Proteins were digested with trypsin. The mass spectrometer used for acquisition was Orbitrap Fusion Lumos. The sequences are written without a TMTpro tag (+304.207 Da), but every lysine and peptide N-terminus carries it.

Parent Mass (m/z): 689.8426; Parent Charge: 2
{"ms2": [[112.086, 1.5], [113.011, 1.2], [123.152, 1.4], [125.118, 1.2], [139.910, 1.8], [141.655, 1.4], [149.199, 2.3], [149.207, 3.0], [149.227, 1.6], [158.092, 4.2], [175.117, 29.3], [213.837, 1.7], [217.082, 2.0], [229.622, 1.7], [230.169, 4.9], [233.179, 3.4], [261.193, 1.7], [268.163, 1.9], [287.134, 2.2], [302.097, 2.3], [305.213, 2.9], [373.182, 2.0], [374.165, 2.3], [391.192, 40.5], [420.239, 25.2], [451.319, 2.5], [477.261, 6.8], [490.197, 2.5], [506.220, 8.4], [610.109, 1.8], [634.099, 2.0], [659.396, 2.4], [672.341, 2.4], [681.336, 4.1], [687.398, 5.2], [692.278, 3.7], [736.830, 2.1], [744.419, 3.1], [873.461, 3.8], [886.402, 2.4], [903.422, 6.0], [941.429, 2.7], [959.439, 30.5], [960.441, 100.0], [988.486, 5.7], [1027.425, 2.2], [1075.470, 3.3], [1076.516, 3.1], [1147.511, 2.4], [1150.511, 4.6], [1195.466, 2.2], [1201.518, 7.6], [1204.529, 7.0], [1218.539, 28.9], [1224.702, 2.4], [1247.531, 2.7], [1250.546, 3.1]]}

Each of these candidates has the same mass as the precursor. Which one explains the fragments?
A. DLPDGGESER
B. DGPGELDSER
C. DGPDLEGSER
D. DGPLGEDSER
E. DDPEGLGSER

D, peptide DGPLGEDSER.

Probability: 99%
Peak labels: immonium R-NH3 112.086 | y1-NH3 158.092 | y1 175.117 | int(SE) 217.082 | int(GPL) 268.163 | y2-NH3 287.134 | int(GED) 302.097 | tag ion 305.213 | y3-H2O 373.182 | y3-NH3 374.165 | y3 391.192 | b1 420.239 | b2 477.261 | y4 506.220 | b4 687.398 | y6 692.278 | b5 744.419 | b6 873.461 | y9-H2O 941.429 | y9 959.439 | b7 988.486